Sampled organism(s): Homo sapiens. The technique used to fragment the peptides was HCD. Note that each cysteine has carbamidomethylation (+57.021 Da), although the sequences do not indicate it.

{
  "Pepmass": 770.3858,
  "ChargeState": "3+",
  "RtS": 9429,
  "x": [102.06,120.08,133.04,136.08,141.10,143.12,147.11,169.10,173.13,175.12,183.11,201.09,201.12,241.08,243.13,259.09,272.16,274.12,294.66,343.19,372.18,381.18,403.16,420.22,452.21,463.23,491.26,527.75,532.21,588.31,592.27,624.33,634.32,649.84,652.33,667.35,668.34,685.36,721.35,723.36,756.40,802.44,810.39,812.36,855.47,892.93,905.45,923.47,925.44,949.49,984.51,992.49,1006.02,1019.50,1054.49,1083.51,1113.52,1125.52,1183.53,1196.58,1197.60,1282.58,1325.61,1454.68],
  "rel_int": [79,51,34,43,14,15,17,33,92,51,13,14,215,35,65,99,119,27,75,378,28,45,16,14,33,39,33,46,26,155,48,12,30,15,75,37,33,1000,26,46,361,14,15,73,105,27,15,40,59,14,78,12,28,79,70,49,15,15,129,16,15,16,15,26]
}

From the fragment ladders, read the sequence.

The precursor appears at m/z 770.3858 with charge 3+; its neutral mass is 2308.136 Da.

Stepping through the y ions from the C-terminus, beginning from water plus a proton (19.018):
y1 175.12: +156.10 = R
y(n) 420.22: +245.10 = a gap consistent with M + N
y(n) 491.26: +71.04 = A
y(n) 588.31: +97.05 = P
y(n) 685.36: +97.05 = P
y(n) 756.40: +71.04 = A
y(n) 855.47: +99.07 = V
y(n) 984.51: +129.04 = E
The whole peptide (MH+) lies 1324.63 above the last y ion, matching a gap of unknown composition

We read the b series from the N-terminus, starting from a proton (1.007):
b2 201.12: +200.11 = a gap consistent with L/I + S, or T + V
b3 272.16: +71.04 = A
b(n) 652.33: +380.17 = a gap of unknown composition
b(n) 723.36: +71.03 = A
b(n) 810.39: +87.03 = S
b(n) 923.47: +113.08 = L/I
b(n) 1083.51: +160.04 = C(+57.02)
b(n) 1196.58: +113.07 = L/I
b(n) 1454.68: +258.10 = maybe E + E

The complement of y 984.51 lies 129.06 from b 1196.58: E

The steps fix <200.11>A<380.17>ASLCLEEVAPPA<245.10>R, where a mass stands for residues that they leave open. L stands for leucine or isoleucine, which have the same mass.

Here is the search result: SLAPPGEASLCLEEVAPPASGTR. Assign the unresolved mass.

SL accounts for the 200.11 gap (calc. 200.116).
PPGE accounts for the 380.17 gap (calc. 380.170).
SGT accounts for the 245.10 gap (calc. 245.101).
Whole peptide: calculated 2308.137 Da, measured 2308.136.

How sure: firm, 99%
What each peak is:
imm(E) 102.06
imm(C(cam)) 133.04
internal-AP-CO 141.10
internal-AP 169.10
a2 173.13
y1 175.12
b2-H2O 183.11
internal-EA 201.09
b2 201.12
internal-EE-H2O 241.08
internal-LE 243.13
internal-EE 259.09
b3 272.16
internal-LC 274.12
y6++ 294.66
y7++ 343.19
internal-LEE 372.18
internal-PPGE 381.18
internal-CLE 403.16
y4 420.22
internal-PPGEA 452.21
y5 491.26
internal-CLEE 532.21
y6 588.31
b7-H2O 634.32
b7 652.33
y7-H2O 667.35
y7-NH3 668.34
y7 685.36
b8 723.36
y8 756.40
b9 810.39
y9 855.47
b10 923.47
y10 984.51
y20++ 1019.50
b11 1083.51
b12 1196.58
b14 1454.68